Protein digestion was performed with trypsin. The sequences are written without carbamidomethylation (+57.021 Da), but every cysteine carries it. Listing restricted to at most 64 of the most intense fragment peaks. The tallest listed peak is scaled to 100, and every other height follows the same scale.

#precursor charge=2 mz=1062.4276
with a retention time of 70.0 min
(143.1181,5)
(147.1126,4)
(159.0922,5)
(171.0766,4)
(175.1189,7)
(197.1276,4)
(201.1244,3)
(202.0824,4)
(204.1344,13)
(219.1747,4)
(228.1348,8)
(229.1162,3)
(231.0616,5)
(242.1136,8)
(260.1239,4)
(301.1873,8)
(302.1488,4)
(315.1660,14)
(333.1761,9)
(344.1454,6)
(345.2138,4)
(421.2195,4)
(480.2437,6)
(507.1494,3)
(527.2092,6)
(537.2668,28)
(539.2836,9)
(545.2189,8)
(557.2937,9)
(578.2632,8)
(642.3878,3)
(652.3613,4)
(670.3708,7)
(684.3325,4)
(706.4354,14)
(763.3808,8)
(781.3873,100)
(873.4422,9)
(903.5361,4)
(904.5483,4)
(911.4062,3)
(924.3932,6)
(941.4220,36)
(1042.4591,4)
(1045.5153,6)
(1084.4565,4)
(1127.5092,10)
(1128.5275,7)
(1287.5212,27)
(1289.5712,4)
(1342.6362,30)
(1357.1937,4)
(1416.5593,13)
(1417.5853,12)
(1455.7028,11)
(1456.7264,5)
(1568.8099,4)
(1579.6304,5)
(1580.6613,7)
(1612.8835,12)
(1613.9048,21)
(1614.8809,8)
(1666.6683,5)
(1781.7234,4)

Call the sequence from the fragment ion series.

Converting the precursor at m/z 1062.4276 (2+) to neutral mass gives 2122.841 Da.

y series, read from the C-terminus, beginning at water plus a proton (19.018):
y1 147.1126: +128.0948 = K
y2 204.1344: +57.0218 = G
y3 333.1761: +129.0417 = E
y4 480.2437: +147.0676 = F
y5 537.2668: +57.0231 = G
y6 684.3325: +147.0657 = F
y7 781.3873: +97.0548 = P
y8 941.4220: +160.0347 = C(+57.02)
y9 1127.5092: +186.0872 = W
y10 1287.5212: +160.0120 = C(+57.02)
y11 1416.5593: +129.0381 = E
y12 1579.6304: +163.0711 = Y
y13 1666.6683: +87.0379 = S
MH+ exceeds the last y ion by 457.18, corresponding to an unassigned stretch

From the N-terminus, the b series, with one proton (1.007) as its origin:
b2 231.0616: +230.0543 = possibly D + D
b3 344.1454: +113.0838 = L/I
b5 545.2189: +201.0735 = possibly N + S

Given the precursor mass, the b ion at 344.1454 and the y ion at 1666.6683 break bonds that are 114.04 apart: N

That gives (230.0543 Da)LNSYECWCPFGFEGK; these steps do not settle the rest. L is written for L/I.

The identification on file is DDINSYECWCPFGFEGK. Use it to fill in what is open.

230.0543 Da is DD, whose residues add up to 230.054.
Whole peptide: calculated 2122.840 Da, measured 2122.841.

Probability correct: 0.99
Fragment ions:
- y1, 147.1126
- y2, 204.1344
- y3, 333.1761
- y4, 480.2437
- y5, 537.2668
- y6, 684.3325
- y7, 781.3873
- y8, 941.4220
- y9, 1127.5092
- y10, 1287.5212
- y11, 1416.5593
- y12, 1579.6304
- y13, 1666.6683
- b2, 231.0616
- b3, 344.1454
- b5, 545.2189
- y3-H2O, 315.1660
- y7-H2O, 763.3808
- y8-NH3, 924.3932
- b5-H2O, 527.2092
- DI-CO internal, 201.1244
- NS internal, 202.0824
- IN internal, 228.1348
- DI internal, 229.1162
- PFG internal, 302.1488
- CWC internal, 507.1494
- PFGFE internal, 578.2632
- Imm-W, 159.0922